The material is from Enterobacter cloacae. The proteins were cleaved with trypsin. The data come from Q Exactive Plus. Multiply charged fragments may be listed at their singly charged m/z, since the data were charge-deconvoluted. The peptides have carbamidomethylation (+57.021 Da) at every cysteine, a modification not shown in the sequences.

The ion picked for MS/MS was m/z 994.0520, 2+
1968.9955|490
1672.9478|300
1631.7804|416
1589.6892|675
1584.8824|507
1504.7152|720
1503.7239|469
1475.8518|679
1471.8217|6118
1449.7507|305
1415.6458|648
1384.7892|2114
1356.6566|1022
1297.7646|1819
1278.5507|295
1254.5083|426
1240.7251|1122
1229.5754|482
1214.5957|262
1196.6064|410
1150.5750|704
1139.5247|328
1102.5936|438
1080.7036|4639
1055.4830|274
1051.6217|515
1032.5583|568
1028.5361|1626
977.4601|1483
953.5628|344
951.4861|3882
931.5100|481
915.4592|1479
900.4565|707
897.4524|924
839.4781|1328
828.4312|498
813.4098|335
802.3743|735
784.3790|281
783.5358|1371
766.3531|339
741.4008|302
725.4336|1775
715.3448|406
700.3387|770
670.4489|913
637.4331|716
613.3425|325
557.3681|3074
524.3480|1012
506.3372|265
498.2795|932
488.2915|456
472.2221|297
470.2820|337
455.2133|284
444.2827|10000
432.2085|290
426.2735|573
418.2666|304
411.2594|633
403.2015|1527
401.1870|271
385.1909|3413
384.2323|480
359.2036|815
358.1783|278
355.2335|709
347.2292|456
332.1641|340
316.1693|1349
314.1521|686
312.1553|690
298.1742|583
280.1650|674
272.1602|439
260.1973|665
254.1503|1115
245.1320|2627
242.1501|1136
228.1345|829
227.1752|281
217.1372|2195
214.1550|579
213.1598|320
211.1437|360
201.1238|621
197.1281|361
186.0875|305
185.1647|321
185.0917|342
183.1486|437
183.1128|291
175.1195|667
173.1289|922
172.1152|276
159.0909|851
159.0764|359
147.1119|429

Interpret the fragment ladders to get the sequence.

The precursor is at m/z 994.0520, its charge is 2+, and its neutral mass is 1986.089 Da.

The y ladder begins at 19.018 (water plus a proton) and is read from the C-terminus:
y1 147.1119: +128.0941 = K
y2 260.1973: +113.0854 = L/I
y3 347.2292: +87.0319 = S
y4 444.2827: +97.0535 = P
y5 557.3681: +113.0854 = L/I
y6 670.4489: +113.0808 = L/I
y7 783.5358: +113.0869 = L/I
y 1080.7036: +297.1678 = residues left unassigned
y 1240.7251: +160.0215 = C(+57.02)
y 1297.7646: +57.0395 = G
y 1384.7892: +87.0246 = S
y 1471.8217: +87.0325 = S
Between the last y ion and the whole peptide (MH+): 515.28 = residues left unassigned

b series, reading in from the N-terminus, initial value a proton (1.007):
b2 245.1320: +244.1247 = a gap that may be F + P, or L/I + M (this step gives no order)
b3 316.1693: +71.0373 = A
b4 403.2015: +87.0322 = S

b 403.2015 plus y 1471.8217 differs from the neutral mass plus two protons by 113.08 = L/I

These singly charged ions give only part of the sequence: <gap 244.1247>ASLSSGC<gap 297.1678>LLLPSLK. L = Leu or Ile.

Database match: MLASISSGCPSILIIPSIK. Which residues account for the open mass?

ML weighs 244.125, for the gap of 244.1247.
PSI weighs 297.169, for the gap of 297.1678.
Calculated mass 1986.089 Da; observed 1986.089 Da.

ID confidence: very strong
What each peak is: 147.1119 y1, 159.0764 AS internal, 173.1289 SI-CO internal, 183.1128 SI-H2O internal, 183.1486 IP-CO internal, 185.0917 PS internal, 201.1238 SI internal, 211.1437 IP internal, 217.1372 a2, 227.1752 IL internal, 245.1320 b2, 254.1503 LAS-H2O internal, 260.1973 y2, 272.1602 LAS internal, 280.1650 PSI-H2O internal, 298.1742 PSI internal, 316.1693 b3, 347.2292 y3, 385.1909 b4-H2O, 403.2015 b4, 411.2594 PSIL internal, 426.2735 y4-H2O, 444.2827 y4, 498.2795 b5-H2O, 524.3480 PSILI internal, 557.3681 y5, 637.4331 PSILII internal, 670.4489 y6, 783.5358 y7, 1080.7036 y10, 1240.7251 y11, 1297.7646 y12, 1384.7892 y13, 1471.8217 y14